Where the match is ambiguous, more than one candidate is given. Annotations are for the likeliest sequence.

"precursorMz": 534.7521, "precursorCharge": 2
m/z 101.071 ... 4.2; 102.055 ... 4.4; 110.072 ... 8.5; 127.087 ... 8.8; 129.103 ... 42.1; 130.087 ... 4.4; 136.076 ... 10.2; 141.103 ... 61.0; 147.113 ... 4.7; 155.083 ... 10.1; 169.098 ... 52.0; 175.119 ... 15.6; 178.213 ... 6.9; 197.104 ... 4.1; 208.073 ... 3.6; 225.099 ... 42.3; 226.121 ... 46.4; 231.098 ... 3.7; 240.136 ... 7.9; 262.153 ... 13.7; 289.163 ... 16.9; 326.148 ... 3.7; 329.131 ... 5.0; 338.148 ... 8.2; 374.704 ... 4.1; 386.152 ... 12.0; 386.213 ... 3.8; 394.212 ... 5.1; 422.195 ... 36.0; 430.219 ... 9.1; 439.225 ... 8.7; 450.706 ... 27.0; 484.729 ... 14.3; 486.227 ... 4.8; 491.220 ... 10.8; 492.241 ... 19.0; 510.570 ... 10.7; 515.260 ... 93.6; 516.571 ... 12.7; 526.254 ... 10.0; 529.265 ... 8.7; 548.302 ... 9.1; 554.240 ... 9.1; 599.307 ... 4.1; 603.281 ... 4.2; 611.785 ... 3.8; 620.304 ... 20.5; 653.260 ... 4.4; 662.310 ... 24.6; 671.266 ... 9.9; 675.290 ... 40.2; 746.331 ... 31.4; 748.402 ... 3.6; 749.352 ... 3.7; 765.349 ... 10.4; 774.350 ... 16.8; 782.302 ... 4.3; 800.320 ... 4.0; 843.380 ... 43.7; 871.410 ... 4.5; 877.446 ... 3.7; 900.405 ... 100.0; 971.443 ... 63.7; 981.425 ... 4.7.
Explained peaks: y9 = 900.405 | y5 = 515.260 | y10 = 971.443 | a2 = 141.103 | b2 = 169.098 | b3 = 226.121 | y8 = 843.380 | y6 = 675.290 | y8²⁺ = 422.195 | y7 = 746.331 | y9²⁺ = 450.706 | y3 = 289.163 | y1 = 175.119 | internal-GPAC(cam) = 386.152 | internal-GP = 155.083 | a6 = 526.254 | b6 = 554.240 | internal-GP-CO = 127.087 | y6²⁺ = 338.148 | b5 = 394.212 | internal-PAC(cam) = 329.131 | y10²⁺ = 486.227 | imm. E = 102.055
Sequence: PAGPAC(cam)PEGGR 99%
PTMs: carbamidomethylation on C6; Elemental formula: C43H69N15O15S; Error: +7.3 ppm; Explained intensity: 64%; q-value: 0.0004; Peptide ends: one end was not made by the enzyme

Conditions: Sample details: run type: standard; material: synthetic tryptic peptide pool. Fragmentation: HCD; instrument: Orbitrap Fusion ETD. Sample: chemically synthesised peptides.